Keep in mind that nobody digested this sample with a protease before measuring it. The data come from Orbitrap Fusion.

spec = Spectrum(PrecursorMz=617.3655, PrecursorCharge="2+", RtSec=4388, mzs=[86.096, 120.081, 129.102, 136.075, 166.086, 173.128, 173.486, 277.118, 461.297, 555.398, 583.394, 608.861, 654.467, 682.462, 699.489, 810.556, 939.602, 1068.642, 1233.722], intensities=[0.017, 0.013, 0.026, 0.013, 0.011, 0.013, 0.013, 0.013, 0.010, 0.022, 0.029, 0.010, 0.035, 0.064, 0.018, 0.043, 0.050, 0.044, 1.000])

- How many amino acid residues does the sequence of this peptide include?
  Peptide length = 10 residues.

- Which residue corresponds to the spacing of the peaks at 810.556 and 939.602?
  Observed difference: 129.046. Matching residue: glutamate (E). Residue mass: 129.043.

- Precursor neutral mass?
  That works out to 1232.716 Da: (m/z − 1.00728) × 2.

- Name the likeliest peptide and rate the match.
  RLLSLVKEEF
P(correct): 99%

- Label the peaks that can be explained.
  1233.722 = precursor, 682.462 = b6, 939.602 = b8, 1068.642 = b9, 810.556 = b7, 654.467 = a6, 583.394 = b5, 555.398 = a5, 86.096 = imm(L/I), 120.081 = imm(F), 277.118 = y2-H2O, 166.086 = y1, 461.297 = b8-H2O++

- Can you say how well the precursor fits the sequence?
  By calculation the m/z is 617.3637, which means an error of +2.9 ppm.

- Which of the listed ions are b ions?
  b5, b6, b7, b8 and b9.

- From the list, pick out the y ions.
  y1.